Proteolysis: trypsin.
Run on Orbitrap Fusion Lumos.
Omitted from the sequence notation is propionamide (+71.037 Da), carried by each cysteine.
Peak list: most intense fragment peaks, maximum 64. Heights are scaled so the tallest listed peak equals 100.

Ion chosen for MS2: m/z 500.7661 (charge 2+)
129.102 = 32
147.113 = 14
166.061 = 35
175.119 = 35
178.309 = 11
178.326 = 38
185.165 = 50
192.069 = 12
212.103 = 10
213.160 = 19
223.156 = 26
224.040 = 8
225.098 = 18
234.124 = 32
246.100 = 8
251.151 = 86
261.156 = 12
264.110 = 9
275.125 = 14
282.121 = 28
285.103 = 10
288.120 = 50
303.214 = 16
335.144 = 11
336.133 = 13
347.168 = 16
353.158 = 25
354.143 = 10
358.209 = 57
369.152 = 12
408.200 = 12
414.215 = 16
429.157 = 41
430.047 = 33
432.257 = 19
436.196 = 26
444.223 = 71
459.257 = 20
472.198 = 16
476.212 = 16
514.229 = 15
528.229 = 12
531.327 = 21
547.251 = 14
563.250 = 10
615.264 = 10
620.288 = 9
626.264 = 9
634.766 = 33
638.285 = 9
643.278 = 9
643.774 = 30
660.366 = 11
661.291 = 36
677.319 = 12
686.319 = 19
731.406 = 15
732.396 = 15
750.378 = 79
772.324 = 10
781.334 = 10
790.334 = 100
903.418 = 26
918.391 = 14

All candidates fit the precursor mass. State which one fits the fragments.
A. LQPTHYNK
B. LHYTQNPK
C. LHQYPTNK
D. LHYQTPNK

Answer: D

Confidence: very strong
Fragment assignments: b2 (251.151), y6 (750.378), y7²⁺ (444.223), y3 (358.209), y1-H2O (129.102), a2 (223.156), y4 (459.257), b3 (414.215), y1 (147.113), y2 (261.156)
Probable co-eluting peptide: VLENAEGDR, charge 2, m/z 501.75; its peaks: y1 (175.119), b2 (213.160), y3 (347.168), y4 (476.212), y5 (547.251), y6 (661.291), y7 (790.334), y8 (903.418)